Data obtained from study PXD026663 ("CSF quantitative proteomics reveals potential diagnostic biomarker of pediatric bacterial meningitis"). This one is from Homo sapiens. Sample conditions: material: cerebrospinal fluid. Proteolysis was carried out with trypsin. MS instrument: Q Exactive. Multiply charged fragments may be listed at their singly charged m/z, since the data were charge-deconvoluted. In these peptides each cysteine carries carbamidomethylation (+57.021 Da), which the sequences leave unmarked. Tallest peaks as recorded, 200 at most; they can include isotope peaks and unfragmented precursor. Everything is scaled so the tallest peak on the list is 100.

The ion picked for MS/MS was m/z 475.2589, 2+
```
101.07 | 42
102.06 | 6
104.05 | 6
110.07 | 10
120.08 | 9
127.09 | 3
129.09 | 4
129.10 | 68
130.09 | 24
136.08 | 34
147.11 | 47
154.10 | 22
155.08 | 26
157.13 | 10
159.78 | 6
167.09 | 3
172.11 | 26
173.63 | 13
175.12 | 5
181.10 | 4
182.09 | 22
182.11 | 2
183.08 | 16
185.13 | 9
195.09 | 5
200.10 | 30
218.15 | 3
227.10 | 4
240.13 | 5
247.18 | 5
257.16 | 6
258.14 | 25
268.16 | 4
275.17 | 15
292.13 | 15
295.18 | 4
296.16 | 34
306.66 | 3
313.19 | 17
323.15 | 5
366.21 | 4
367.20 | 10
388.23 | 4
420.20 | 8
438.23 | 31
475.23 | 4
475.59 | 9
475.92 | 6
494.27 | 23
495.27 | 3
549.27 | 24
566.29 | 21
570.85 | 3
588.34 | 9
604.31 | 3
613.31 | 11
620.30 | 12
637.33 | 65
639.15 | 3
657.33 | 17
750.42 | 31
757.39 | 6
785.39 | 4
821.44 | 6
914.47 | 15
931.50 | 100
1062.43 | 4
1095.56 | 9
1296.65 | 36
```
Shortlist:
- QALAQYQK | 99%
PTMs: none | Formula: C42H68N12O13 | Theoretical neutral mass: 948.5029 Da | Precursor mass error: +0.4 ppm | Share of listed intensity explained: 64% | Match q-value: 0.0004 | Precursor neutral mass: 948.503 Da | Order not fixed by the main ion series: none
Peak assignments: 101.07 -> a1; 129.10 -> y1-H2O; 130.09 -> y1-NH3; 136.08 -> immonium Y; 147.11 -> y1; 157.13 -> internal AL-CO; 172.11 -> a2; 182.09 -> b2-H2O; 183.08 -> b2-NH3; 185.13 -> internal AL; 200.10 -> b2; 257.16 -> y2-H2O; 258.14 -> y2-NH3; 275.17 -> y2; 292.13 -> internal QY; 295.18 -> b3-H2O; 296.16 -> b3-NH3; 313.19 -> b3; 366.21 -> b4-H2O; 367.20 -> b4-NH3; 438.23 -> y3; 494.27 -> b5-H2O; 549.27 -> y4-NH3; 566.29 -> y4; 620.30 -> y5-NH3; 637.33 -> y5; 657.33 -> b6-H2O; 750.42 -> y6; 785.39 -> b7-H2O; 821.44 -> y7